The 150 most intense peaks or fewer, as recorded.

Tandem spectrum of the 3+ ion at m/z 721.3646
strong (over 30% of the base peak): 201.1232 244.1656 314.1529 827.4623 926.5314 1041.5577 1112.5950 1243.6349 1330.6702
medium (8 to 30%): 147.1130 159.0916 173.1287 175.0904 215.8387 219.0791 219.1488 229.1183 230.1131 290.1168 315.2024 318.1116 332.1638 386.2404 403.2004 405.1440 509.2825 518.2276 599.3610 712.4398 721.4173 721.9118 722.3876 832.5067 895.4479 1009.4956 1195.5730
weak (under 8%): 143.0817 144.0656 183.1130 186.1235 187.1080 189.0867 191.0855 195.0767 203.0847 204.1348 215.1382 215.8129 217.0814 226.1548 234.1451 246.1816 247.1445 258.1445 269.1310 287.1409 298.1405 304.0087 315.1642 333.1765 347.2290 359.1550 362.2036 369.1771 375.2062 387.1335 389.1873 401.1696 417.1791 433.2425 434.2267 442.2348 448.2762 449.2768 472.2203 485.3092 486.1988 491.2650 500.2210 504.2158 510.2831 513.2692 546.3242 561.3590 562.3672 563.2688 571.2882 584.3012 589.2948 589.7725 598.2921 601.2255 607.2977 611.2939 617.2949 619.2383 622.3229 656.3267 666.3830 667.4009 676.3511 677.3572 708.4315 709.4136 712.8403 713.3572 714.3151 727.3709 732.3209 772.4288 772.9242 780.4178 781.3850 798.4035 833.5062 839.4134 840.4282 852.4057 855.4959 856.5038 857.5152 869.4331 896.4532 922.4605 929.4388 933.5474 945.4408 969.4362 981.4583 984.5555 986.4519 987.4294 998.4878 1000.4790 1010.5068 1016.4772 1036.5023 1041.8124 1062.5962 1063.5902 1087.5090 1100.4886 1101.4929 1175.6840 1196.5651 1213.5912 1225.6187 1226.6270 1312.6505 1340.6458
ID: TQEMEPAEAIETPLLPHQK, highly likely
PTMs: none | Calculated monoisotopic mass: 2161.0725 Da | Precursor mass error: -0.3 ppm | Cleavages seen: 9 of 18 | Protein match: Helicase-like transcription factor (HLTF, A0AAA9RXM7) | Location: 227-245 | Taxon: Bos taurus | Neutral mass: 2161.072 Da | Residues the ladder does not order: T1-Q2, M4-E5, P6-A9, P13-L15, P16-Q18
Marked peaks:
y1 147.1130
b2 230.1131
y2-NH3 258.1445
b3 359.1550
y4 509.2825
y4 13C 510.2831
b5-H2O 601.2255
b5 619.2383
y14^2 772.4288
y14^2 13C 772.9242
y7 832.5067
y7 13C 833.5062
y8 933.5474
y9 1062.5962
y9 13C 1063.5902
b10 1100.4886
b10 13C 1101.4929
y10 1175.6840
Probably mixed in: DLLNM(ox)YIETEGK (2+, m/z 721.35): y2 204.1348, b2 229.1183, y3 333.1765, y4 434.2267, y5 563.2688, y6 676.3511, y7 839.4134, y8 986.4519

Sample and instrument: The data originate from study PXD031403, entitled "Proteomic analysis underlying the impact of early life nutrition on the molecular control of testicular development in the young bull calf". The biological material was derived from Bos taurus. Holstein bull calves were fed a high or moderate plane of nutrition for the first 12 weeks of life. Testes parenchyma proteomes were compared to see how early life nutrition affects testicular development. Experimental condition: material: testes parenchyma. Peptides were generated by digestion with trypsin. Acquisition details: instrument Q Exactive, fragmentation HCD.